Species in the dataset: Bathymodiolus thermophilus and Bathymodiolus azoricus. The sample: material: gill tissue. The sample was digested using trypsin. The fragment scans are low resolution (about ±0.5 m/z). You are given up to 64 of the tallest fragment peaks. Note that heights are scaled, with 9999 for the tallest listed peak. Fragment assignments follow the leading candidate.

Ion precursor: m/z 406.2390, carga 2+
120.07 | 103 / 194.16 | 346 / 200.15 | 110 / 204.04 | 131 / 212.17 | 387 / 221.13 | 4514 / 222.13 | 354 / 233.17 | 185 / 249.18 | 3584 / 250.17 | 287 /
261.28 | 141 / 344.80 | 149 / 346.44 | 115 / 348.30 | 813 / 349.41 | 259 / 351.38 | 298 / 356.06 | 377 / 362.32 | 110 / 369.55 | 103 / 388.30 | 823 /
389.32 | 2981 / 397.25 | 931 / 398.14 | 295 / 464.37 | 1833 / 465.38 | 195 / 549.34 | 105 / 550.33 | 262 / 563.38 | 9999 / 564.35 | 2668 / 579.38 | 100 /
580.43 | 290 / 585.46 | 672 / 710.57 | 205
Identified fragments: 351.38 = y3, 464.37 = y4, 563.38 = y5, 710.57 = y6, 356.06 = y6++, 249.18 = b2, 348.30 = b3, 221.13 = a2, 580.43 = a5, 397.25 = parent-H2O++, 465.38 = y4 M+1, 564.35 = y5 M+1
Plausible peptides:
1. TFVIFGK: 99%
Elemental formula: C41H62N8O9 | Calculated monoisotopic mass: 810.4640 Da | Matched intensity: 76% | Bond coverage: 4 of 6 | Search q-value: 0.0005